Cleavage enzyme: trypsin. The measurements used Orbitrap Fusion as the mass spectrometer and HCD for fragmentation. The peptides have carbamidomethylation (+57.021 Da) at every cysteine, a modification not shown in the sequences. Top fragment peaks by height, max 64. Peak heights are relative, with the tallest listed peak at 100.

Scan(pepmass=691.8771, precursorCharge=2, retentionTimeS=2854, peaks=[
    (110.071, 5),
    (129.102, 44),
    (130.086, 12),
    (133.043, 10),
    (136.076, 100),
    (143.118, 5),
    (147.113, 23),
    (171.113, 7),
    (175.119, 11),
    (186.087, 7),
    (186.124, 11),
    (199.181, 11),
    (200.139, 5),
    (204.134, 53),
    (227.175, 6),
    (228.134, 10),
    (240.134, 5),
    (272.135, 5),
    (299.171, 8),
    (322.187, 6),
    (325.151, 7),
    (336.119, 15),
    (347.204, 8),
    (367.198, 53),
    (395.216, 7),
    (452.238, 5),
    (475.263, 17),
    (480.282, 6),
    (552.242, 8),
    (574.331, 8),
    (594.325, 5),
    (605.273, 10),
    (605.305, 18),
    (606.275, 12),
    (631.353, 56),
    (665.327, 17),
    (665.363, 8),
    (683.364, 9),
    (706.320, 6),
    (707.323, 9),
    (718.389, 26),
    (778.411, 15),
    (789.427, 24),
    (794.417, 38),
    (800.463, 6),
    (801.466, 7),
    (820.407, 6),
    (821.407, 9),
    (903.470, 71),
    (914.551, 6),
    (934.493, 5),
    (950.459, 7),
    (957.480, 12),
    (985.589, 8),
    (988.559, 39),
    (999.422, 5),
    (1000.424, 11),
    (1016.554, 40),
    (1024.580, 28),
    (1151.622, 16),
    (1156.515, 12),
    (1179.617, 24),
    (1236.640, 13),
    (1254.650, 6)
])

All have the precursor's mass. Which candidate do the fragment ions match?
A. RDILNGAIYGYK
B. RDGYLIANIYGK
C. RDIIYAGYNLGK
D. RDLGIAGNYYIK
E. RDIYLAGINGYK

Result: B, RDGYLIANIYGK.

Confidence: high
Fragment ions: 147.113: y1 | 204.134: y2 | 367.198: y3 | 480.282: y4 | 594.325: y5 | 665.363: y6 | 272.135: b2 | 605.305: b5 | 718.389: b6 | 789.427: b7 | 395.216: b7^2+ | 903.470: b8 | 452.238: b8^2+ | 1016.554: b9 | 1179.617: b10 | 1236.640: b11 | 129.102: y1-H2O | 130.086: y1-NH3 | 186.124: y2-H2O | 988.559: a9 | 1151.622: a10 | 683.364: prec-NH3^2+ | 186.087: int. AN | 199.181: int. LI-CO | 200.139: int. NI-CO | 227.175: int. LI | 228.134: int. NI | 299.171: int. IAN | 336.119: int. DGY | 136.076: imm(Y)